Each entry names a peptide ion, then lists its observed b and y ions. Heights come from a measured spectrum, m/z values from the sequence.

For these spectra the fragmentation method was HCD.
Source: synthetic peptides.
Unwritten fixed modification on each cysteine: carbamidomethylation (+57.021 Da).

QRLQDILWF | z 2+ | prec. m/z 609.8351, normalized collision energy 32
166.086 11 y1
285.167 1 b2
321.172 4 b5(2+)
352.166 15 y2
377.714 3 b6(2+)
398.251 1 b3
434.256 2 b7(2+)
465.250 1 y3
526.310 2 b4
527.296 9 b8(2+)
641.337 31 b5
754.421 38 b6
867.505 100 b7
1053.584 8 b8

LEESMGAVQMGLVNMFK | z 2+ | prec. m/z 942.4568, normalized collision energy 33
147.113 17 y1
243.134 100 b2
294.181 33 y2
372.177 32 b3
425.222 22 y3
459.209 17 b4
539.265 82 y4
590.249 3 b5
638.333 40 y5
647.271 5 b6
718.308 14 b7
751.417 13 y6
808.439 70 y7
817.376 7 b8
939.479 59 y8
945.435 5 b9
1067.538 64 y9
1076.475 3 b10
1133.497 3 b11
1166.606 64 y10
1237.643 24 y11
1294.665 87 y12
1425.705 18 y13
1512.737 18 y14
1641.780 9 y15

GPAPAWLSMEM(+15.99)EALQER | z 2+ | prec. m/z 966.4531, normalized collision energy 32
155.081 37 b2
175.119 22 y1
226.119 32 b3
304.162 15 y2
323.171 11 b4
394.208 27 b5
432.220 28 y3
545.304 20 y4
580.288 24 b6
616.341 30 y5
620.271 2 y10(2+)
676.813 2 y11(2+)
693.372 22 b7
745.384 25 y6
769.853 11 y12(2+)
780.404 4 b8
853.897 66 y14(2+)
892.419 10 y7
1021.462 13 y8
1152.502 24 y9
1239.534 100 y10
1352.618 61 y11
1538.698 30 y12
1609.735 11 y13
1706.788 14 y14
1777.825 5 y15